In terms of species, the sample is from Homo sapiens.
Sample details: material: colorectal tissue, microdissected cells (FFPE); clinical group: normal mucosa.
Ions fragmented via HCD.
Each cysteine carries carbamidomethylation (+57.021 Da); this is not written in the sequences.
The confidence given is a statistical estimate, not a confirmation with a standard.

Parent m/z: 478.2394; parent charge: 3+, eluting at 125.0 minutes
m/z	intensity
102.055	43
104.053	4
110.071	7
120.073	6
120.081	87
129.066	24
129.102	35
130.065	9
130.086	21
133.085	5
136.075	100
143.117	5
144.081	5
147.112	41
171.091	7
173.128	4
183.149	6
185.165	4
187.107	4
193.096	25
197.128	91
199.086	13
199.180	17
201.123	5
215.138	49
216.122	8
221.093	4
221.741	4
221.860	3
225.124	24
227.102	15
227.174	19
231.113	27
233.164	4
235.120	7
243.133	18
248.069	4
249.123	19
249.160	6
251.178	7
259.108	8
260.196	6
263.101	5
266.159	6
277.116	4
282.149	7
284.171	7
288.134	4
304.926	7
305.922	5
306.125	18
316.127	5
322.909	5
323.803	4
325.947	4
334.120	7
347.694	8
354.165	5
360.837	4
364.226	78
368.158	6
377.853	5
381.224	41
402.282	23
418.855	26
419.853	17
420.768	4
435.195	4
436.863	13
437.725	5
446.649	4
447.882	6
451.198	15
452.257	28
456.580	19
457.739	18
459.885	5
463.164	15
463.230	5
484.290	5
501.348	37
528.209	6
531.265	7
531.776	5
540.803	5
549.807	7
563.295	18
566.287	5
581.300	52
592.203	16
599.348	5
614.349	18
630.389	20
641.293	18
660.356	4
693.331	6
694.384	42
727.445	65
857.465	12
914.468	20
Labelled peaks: {"a1": 102.055, "H immonium": 110.071, "F immonium": 120.081, "y1-H2O": 129.102, "y1-NH3": 130.086, "Y immonium": 136.075, "y1": 147.112, "internal GY-CO": 193.096, "a2": 215.138, "internal GY": 221.093, "b2-H2O": 225.124, "internal PH": 235.120, "b2": 243.133, "internal EF-CO": 249.123, "internal EF-H2O": 259.108, "y2-H2O": 266.159, "internal EF": 277.116, "y5-H2O²⁺": 282.149, "y2": 284.171, "y6²⁺": 347.694, "b3-H2O": 354.165, "internal FGY": 368.158, "y3": 381.224, "internal EAPH": 435.195, "y4": 452.257, "y8²⁺": 457.739, "y9²⁺": 531.265, "y5-H2O": 563.295, "y5": 581.300, "y6": 694.384, "y8": 914.468}
Interpretation: EIEFGYIEAPHK 0.99
Monoisotopic mass: 1431.7034 Da
Error: -4.9 ppm
Bond coverage: 9 of 11
Protein match: Protein-arginine deiminase type-2 (PADI2, Q9Y2J8)
Protein positions: 352-363
Order taken from the database: E1-I2, G5-Y6